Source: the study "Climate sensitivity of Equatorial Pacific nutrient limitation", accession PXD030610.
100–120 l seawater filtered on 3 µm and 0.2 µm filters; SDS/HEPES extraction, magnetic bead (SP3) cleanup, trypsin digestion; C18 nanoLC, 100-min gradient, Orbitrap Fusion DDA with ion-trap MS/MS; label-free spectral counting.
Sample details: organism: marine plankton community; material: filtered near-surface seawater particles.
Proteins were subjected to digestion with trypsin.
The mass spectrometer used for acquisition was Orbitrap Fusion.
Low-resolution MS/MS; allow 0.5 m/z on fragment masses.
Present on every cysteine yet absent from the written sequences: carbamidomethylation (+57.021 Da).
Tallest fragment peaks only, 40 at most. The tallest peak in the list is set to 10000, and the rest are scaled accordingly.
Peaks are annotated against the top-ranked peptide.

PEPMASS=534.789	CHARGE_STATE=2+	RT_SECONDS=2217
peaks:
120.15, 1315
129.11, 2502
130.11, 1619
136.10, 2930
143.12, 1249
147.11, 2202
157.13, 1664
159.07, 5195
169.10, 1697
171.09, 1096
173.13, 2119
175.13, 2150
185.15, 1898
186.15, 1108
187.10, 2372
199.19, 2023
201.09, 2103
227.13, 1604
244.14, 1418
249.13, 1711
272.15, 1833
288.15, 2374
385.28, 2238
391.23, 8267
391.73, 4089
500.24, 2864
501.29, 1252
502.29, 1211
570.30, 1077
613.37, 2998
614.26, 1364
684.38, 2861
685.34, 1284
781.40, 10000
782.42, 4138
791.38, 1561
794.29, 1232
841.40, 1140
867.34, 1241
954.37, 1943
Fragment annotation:
157.13: y1-H2O+
159.07: b2+
175.13: y1+
272.15: y2+
288.15: b3+
385.28: y3+
391.23: y7++
500.24: y4+
501.29: y4+ isotope
613.37: y5+
614.26: y5+ isotope
684.38: y6+
685.34: y6+ isotope
781.40: y7+
782.42: y7+ isotope
Sequence: TGEPALDLPR - 0.99
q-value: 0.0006 | Observed mass: 1067.563 Da